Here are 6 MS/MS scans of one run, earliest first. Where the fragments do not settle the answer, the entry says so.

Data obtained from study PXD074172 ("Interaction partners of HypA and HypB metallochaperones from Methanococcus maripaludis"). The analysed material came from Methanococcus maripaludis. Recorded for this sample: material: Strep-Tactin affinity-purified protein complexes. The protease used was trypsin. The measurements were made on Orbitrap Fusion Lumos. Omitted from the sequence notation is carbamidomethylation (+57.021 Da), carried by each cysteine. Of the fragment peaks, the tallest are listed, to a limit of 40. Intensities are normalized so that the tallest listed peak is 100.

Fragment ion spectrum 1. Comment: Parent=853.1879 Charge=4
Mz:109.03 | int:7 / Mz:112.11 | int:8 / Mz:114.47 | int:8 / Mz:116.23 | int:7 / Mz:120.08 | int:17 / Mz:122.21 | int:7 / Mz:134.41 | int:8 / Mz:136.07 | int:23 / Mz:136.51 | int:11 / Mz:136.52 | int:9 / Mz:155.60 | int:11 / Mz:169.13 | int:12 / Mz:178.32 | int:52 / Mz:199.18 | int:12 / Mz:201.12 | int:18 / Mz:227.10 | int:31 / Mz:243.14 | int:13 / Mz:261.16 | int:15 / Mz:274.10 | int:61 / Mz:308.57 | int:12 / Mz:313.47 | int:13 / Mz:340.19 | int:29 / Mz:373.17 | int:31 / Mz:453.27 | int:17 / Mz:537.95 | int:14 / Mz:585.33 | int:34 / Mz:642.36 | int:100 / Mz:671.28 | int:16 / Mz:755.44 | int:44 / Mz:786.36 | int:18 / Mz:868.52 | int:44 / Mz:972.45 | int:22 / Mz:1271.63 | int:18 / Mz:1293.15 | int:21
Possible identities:
1. SGEVPEILMDSEIELDEADKNLILIGGPVANK at M+1 [long shot, 30%]
2. SGEVPEIIMDSEIELDEADKNLILIGGPVANK at M+1 [long shot, 30%]
3. none of these [toss-up, 40%]
Observed mass: 3408.722 Da (M+1 peak)
Matched peaks, taking the likeliest candidate:
Mz:109.03 | int:7 | label:? / Mz:112.11 | int:8 | label:? / Mz:114.47 | int:8 | label:? / Mz:116.23 | int:7 | label:? / Mz:120.08 | int:17 | label:? / Mz:122.21 | int:7 | label:? / Mz:134.41 | int:8 | label:? / Mz:136.07 | int:23 | label:? / Mz:136.51 | int:11 | label:? / Mz:136.52 | int:9 | label:? / Mz:155.60 | int:11 | label:? / Mz:169.13 | int:12 | label:? / Mz:178.32 | int:52 | label:? / Mz:199.18 | int:12 | label:? / Mz:201.12 | int:18 | label:? / Mz:227.10 | int:31 | label:internal PE / Mz:243.14 | int:13 | label:internal EI / Mz:261.16 | int:15 | label:y2 / Mz:274.10 | int:61 | label:b3 / Mz:308.57 | int:12 | label:? / Mz:313.47 | int:13 | label:? / Mz:340.19 | int:29 | label:internal PEI / Mz:373.17 | int:31 | label:b4 / Mz:453.27 | int:17 | label:internal PEIL / Mz:537.95 | int:14 | label:? / Mz:585.33 | int:34 | label:y6 / Mz:642.36 | int:100 | label:y7 / Mz:671.28 | int:16 | label:? / Mz:755.44 | int:44 | label:y8 / Mz:786.36 | int:18 | label:? / Mz:868.52 | int:44 | label:y9 / Mz:972.45 | int:22 | label:? / Mz:1271.63 | int:18 | label:? / Mz:1293.15 | int:21 | label:?

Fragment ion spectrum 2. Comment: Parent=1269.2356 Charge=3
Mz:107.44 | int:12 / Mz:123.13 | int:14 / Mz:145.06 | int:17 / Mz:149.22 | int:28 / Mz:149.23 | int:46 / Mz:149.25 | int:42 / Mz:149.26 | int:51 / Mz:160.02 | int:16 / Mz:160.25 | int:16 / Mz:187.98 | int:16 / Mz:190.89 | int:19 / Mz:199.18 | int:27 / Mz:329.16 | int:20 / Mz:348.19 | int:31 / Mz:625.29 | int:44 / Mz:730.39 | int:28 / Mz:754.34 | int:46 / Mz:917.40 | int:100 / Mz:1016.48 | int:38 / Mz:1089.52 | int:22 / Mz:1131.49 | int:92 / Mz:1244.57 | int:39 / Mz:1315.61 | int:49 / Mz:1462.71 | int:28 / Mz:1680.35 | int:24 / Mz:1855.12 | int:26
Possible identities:
1. LIFGNNAFEM[Oxidation]FNDIINEDNDFAIDVYEYNNSK at M+1 [very likely, 90%]
Molecular formula: C170H242N40O58S
Explained intensity: 55%
Observed mass: 3804.685 Da (M+1 peak)
Order not fixed by the main ion series: L1-A7, F8-F21, Y28-N29, N30-K32
Matched peaks:
Mz:107.44 | int:12 | label:? / Mz:123.13 | int:14 | label:? / Mz:145.06 | int:17 | label:? / Mz:149.22 | int:28 | label:? / Mz:149.23 | int:46 | label:? / Mz:149.25 | int:42 | label:? / Mz:149.26 | int:51 | label:? / Mz:160.02 | int:16 | label:? / Mz:160.25 | int:16 | label:? / Mz:187.98 | int:16 | label:? / Mz:190.89 | int:19 | label:? / Mz:199.18 | int:27 | label:a2 / Mz:329.16 | int:20 | label:? / Mz:348.19 | int:31 | label:y3 / Mz:625.29 | int:44 | label:y5 / Mz:730.39 | int:28 | label:b7 / Mz:754.34 | int:46 | label:y6 / Mz:917.40 | int:100 | label:y7 / Mz:1016.48 | int:38 | label:y8 / Mz:1089.52 | int:22 | label:? / Mz:1131.49 | int:92 | label:y9 / Mz:1244.57 | int:39 | label:y10 / Mz:1315.61 | int:49 | label:y11 / Mz:1462.71 | int:28 | label:? / Mz:1680.35 | int:24 | label:? / Mz:1855.12 | int:26 | label:?

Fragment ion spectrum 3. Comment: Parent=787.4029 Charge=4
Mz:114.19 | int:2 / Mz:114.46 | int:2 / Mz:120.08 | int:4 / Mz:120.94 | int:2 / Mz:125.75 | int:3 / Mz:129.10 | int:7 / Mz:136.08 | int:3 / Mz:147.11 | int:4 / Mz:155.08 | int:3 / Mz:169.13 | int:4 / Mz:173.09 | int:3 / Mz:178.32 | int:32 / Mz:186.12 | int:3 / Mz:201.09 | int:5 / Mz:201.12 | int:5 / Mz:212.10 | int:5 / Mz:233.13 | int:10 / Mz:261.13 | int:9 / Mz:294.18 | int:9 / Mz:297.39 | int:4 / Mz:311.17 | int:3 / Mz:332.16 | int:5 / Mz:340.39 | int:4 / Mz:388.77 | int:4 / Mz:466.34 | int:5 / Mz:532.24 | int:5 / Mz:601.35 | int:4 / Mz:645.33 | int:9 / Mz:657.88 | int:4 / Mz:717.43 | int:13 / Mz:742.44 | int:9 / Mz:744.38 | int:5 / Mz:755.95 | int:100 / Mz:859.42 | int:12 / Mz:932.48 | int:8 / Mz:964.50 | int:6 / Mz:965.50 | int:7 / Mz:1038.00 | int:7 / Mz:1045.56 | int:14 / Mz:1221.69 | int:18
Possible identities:
1. MIAESLVDVLM[Oxidation]DGDAYGKPFLFPNVIFK at M+1 [very likely, 85%]
2. none of these [long shot, 15%]
Molecular formula: C147H225N31O41S2
Explained intensity: 25%
Observed mass: 3145.582 Da (M+1 peak)
Order not fixed by the main ion series: M1-S5, V7-D8, V9-M11, D12-K18, P19-F22, P23-I26
Matched peaks:
Mz:114.19 | int:2 | label:? / Mz:114.46 | int:2 | label:? / Mz:120.08 | int:4 | label:imm F / Mz:120.94 | int:2 | label:? / Mz:125.75 | int:3 | label:? / Mz:129.10 | int:7 | label:y1-H2O / Mz:136.08 | int:3 | label:imm Y / Mz:147.11 | int:4 | label:y1 / Mz:155.08 | int:3 | label:? / Mz:169.13 | int:4 | label:? / Mz:173.09 | int:3 | label:? / Mz:178.32 | int:32 | label:? / Mz:186.12 | int:3 | label:? / Mz:201.09 | int:5 | label:? / Mz:201.12 | int:5 | label:? / Mz:212.10 | int:5 | label:? / Mz:233.13 | int:10 | label:? / Mz:261.13 | int:9 | label:? / Mz:294.18 | int:9 | label:y2 / Mz:297.39 | int:4 | label:? / Mz:311.17 | int:3 | label:? / Mz:332.16 | int:5 | label:? / Mz:340.39 | int:4 | label:? / Mz:388.77 | int:4 | label:? / Mz:466.34 | int:5 | label:? / Mz:532.24 | int:5 | label:b5 / Mz:601.35 | int:4 | label:? / Mz:645.33 | int:9 | label:b6 / Mz:657.88 | int:4 | label:? / Mz:717.43 | int:13 | label:y6 / Mz:742.44 | int:9 | label:? / Mz:744.38 | int:5 | label:? / Mz:755.95 | int:100 | label:? / Mz:859.42 | int:12 | label:b8 / Mz:932.48 | int:8 | label:? / Mz:964.50 | int:6 | label:y17^2+ / Mz:965.50 | int:7 | label:? / Mz:1038.00 | int:7 | label:? / Mz:1045.56 | int:14 | label:? / Mz:1221.69 | int:18 | label:y10

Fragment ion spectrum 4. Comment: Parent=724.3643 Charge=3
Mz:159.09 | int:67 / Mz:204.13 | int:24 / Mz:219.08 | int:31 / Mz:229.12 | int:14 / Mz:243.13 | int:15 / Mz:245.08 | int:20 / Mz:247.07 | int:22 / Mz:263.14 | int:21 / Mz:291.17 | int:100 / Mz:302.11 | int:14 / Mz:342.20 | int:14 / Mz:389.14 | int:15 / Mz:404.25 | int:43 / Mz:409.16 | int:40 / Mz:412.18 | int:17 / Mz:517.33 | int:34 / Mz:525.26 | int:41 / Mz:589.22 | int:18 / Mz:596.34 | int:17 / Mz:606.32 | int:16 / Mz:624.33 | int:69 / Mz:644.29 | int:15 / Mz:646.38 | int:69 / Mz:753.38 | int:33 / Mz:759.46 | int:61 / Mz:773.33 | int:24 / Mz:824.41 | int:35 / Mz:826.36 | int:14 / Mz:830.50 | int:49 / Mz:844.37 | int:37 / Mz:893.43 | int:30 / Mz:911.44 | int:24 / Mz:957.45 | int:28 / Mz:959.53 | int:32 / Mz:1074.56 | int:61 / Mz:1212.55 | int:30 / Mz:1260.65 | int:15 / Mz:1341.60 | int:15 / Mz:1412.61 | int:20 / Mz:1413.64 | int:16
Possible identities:
1. KN[Ammonia-loss]GELVEASWDEALELISGK [toss-up, 60%]
2. KN[Ammonia-loss]GELVEASWDEAIELISGK [long shot, 10%]
3. none of these [long shot, 30%]
Observed mass: 2170.071 Da
Matched peaks, taking the likeliest candidate:
Mz:159.09 | int:67 | label:imm W / Mz:204.13 | int:24 | label:y2 / Mz:219.08 | int:31 | label:? / Mz:229.12 | int:14 | label:internal VE / Mz:243.13 | int:15 | label:internal EL / Mz:245.08 | int:20 | label:internal DE / Mz:247.07 | int:22 | label:? / Mz:263.14 | int:21 | label:? / Mz:291.17 | int:100 | label:y3 / Mz:302.11 | int:14 | label:internal WD / Mz:342.20 | int:14 | label:internal ELV / Mz:389.14 | int:15 | label:internal SWD / Mz:404.25 | int:43 | label:y4 / Mz:409.16 | int:40 | label:? / Mz:412.18 | int:17 | label:b4 / Mz:517.33 | int:34 | label:y5 / Mz:525.26 | int:41 | label:b5 / Mz:589.22 | int:18 | label:? / Mz:596.34 | int:17 | label:a6 / Mz:606.32 | int:16 | label:b6-H2O / Mz:624.33 | int:69 | label:b6 / Mz:644.29 | int:15 | label:? / Mz:646.38 | int:69 | label:y6 / Mz:753.38 | int:33 | label:b7 / Mz:759.46 | int:61 | label:y7 / Mz:773.33 | int:24 | label:? / Mz:824.41 | int:35 | label:b8 / Mz:826.36 | int:14 | label:? / Mz:830.50 | int:49 | label:y8 / Mz:844.37 | int:37 | label:? / Mz:893.43 | int:30 | label:b9-H2O / Mz:911.44 | int:24 | label:b9 / Mz:957.45 | int:28 | label:? / Mz:959.53 | int:32 | label:y9 / Mz:1074.56 | int:61 | label:y10 / Mz:1212.55 | int:30 | label:b11 / Mz:1260.65 | int:15 | label:y11 / Mz:1341.60 | int:15 | label:b12 / Mz:1412.61 | int:20 | label:? / Mz:1413.64 | int:16 | label:?

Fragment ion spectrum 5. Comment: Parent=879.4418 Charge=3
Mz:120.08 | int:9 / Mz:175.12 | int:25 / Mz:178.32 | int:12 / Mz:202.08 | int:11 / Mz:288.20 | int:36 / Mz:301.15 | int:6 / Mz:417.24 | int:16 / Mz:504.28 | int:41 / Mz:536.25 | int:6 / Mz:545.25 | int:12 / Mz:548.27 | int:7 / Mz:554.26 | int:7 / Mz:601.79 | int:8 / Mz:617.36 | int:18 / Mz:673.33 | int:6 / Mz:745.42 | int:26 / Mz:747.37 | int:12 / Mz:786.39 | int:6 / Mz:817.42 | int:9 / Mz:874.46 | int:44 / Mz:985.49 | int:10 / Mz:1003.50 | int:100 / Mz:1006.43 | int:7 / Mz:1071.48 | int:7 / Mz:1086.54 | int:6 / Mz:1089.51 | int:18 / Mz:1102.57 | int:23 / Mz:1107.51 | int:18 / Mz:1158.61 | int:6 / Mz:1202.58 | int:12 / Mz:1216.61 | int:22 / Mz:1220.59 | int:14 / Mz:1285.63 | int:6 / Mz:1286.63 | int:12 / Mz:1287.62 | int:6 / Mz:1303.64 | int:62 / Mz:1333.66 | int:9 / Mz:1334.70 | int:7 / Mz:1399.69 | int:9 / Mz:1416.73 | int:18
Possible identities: unassigned
Observed mass: 2635.304 Da

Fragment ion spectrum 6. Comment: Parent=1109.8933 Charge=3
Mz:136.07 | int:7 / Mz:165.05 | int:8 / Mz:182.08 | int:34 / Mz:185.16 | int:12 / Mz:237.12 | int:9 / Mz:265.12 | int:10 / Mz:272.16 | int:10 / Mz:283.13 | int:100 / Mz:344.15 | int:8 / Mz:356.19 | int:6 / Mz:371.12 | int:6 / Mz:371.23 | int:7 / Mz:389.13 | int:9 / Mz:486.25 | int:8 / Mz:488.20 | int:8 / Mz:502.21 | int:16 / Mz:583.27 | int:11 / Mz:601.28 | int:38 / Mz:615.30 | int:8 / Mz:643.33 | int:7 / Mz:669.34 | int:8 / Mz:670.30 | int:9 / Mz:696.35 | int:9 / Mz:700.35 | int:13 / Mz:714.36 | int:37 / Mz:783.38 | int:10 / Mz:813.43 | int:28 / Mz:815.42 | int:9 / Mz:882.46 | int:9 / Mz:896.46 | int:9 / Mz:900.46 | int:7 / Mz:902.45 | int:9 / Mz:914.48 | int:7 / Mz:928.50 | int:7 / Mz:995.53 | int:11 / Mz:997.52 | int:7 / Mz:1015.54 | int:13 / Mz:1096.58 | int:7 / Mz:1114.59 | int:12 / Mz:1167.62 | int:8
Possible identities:
1. VIDDSALVSLTASSIQNILEAAFTENTAGITY [toss-up, 60%]
2. none of these [toss-up, 40%]
Observed mass: 3326.658 Da
Matched peaks:
Mz:136.07 | int:7 | label:imm Y / Mz:165.05 | int:8 | label:? / Mz:182.08 | int:34 | label:y1 / Mz:185.16 | int:12 | label:a2 / Mz:237.12 | int:9 | label:? / Mz:265.12 | int:10 | label:y2-H2O / Mz:272.16 | int:10 | label:internal SAL / Mz:283.13 | int:100 | label:y2 / Mz:344.15 | int:8 | label:? / Mz:356.19 | int:6 | label:internal IQN / Mz:371.12 | int:6 | label:? / Mz:371.23 | int:7 | label:internal SALV / Mz:389.13 | int:9 | label:internal DDSA / Mz:486.25 | int:8 | label:? / Mz:488.20 | int:8 | label:? / Mz:502.21 | int:16 | label:? / Mz:583.27 | int:11 | label:b6-H2O / Mz:601.28 | int:38 | label:b6 / Mz:615.30 | int:8 | label:? / Mz:643.33 | int:7 | label:? / Mz:669.34 | int:8 | label:? / Mz:670.30 | int:9 | label:? / Mz:696.35 | int:9 | label:b7-H2O / Mz:700.35 | int:13 | label:? / Mz:714.36 | int:37 | label:b7 / Mz:783.38 | int:10 | label:? / Mz:813.43 | int:28 | label:b8 / Mz:815.42 | int:9 | label:? / Mz:882.46 | int:9 | label:b9-H2O / Mz:896.46 | int:9 | label:? / Mz:900.46 | int:7 | label:b9 / Mz:902.45 | int:9 | label:? / Mz:914.48 | int:7 | label:? / Mz:928.50 | int:7 | label:? / Mz:995.53 | int:11 | label:b10-H2O / Mz:997.52 | int:7 | label:? / Mz:1015.54 | int:13 | label:? / Mz:1096.58 | int:7 | label:b11-H2O / Mz:1114.59 | int:12 | label:b11 / Mz:1167.62 | int:8 | label:b12-H2O